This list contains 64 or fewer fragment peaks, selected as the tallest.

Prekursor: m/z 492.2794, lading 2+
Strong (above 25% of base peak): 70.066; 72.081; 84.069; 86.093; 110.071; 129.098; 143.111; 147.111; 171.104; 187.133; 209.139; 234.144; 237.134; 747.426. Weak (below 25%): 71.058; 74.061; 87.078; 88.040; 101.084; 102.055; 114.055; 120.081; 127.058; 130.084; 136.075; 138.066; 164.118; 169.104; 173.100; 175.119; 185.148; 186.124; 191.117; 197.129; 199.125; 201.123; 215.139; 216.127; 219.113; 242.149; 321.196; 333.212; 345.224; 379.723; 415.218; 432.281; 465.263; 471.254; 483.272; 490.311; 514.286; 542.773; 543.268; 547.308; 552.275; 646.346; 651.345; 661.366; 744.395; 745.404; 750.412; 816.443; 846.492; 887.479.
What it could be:
1) HVSIDVVSK | firm, 99%
Modifications: none
Calculated mass: 982.5447 Da
Precursor error: -0.5 ppm
Intensity explained: 46%
Observed mass: 982.544 Da
Stretches of unproven order: S3-I4
Labelled peaks: 72.081 -> immonium V, 88.040 -> immonium D, 110.071 -> immonium H, 130.084 -> y1-NH3, 147.111 -> y1, 201.123 -> internal-SI, 209.139 -> a2, 234.144 -> y2, 237.134 -> b2, 333.212 -> y3, 415.218 -> internal-VSID, 432.281 -> y4, 483.272 -> precursor-H2O^2, 547.308 -> y5, 552.275 -> b5, 651.345 -> b6, 747.426 -> y7, 750.412 -> b7, 846.492 -> y8

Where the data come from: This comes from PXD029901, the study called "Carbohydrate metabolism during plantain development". Species sampled: Musa AAB Group. Conditions of this sample: material: fruit pulp; extract: phenol extraction, ammonium acetate precipitation, tryptic digest. Digestion protease: trypsin. Analysis was carried out on Q Exactive.